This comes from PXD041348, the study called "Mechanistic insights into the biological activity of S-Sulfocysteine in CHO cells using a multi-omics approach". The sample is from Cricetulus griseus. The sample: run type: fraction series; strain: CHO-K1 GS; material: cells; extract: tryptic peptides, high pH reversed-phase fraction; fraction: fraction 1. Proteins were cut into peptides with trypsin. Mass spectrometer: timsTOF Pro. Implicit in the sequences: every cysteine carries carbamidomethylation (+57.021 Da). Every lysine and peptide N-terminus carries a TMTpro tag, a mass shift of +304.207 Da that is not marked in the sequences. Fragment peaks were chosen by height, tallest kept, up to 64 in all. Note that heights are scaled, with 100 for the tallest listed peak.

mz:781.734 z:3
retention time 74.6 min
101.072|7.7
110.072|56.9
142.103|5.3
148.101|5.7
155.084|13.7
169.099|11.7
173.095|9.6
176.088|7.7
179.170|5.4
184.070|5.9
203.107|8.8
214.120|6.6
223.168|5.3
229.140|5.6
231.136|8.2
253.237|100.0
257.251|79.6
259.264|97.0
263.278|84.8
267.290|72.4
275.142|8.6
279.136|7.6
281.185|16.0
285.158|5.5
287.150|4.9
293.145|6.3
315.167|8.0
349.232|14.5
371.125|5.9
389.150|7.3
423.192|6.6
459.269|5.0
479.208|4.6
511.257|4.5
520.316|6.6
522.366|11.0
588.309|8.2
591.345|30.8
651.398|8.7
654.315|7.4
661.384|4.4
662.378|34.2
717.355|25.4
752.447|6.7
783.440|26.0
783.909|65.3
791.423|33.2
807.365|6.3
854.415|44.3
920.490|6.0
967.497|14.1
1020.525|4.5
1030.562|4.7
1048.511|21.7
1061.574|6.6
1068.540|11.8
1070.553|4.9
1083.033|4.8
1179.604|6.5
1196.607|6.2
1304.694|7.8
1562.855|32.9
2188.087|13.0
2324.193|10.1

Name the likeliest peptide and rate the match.
SQAAEQEVQTIHEENVAR
ID confidence: high

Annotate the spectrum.
mz,ion
101.07,imm Q
110.07,imm H
285.16,int(NVA)
459.27,y4+
588.31,y5+
591.35,b3+
662.38,b4+
717.36,y6+
791.42,b5+
854.42,y7+
967.50,y8+
1020.53,a7+
1048.51,b7+
1068.54,y9+
1196.61,y10+

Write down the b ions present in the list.
b3, b4, b5 and b7.

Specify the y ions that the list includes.
y4, y5, y6, y7, y8, y9 and y10.

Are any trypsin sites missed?
None present.

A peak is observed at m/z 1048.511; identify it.
The ion b7+ accounts for m/z 1048.511: the first 7 residues (SQAAEQE), charge 1+.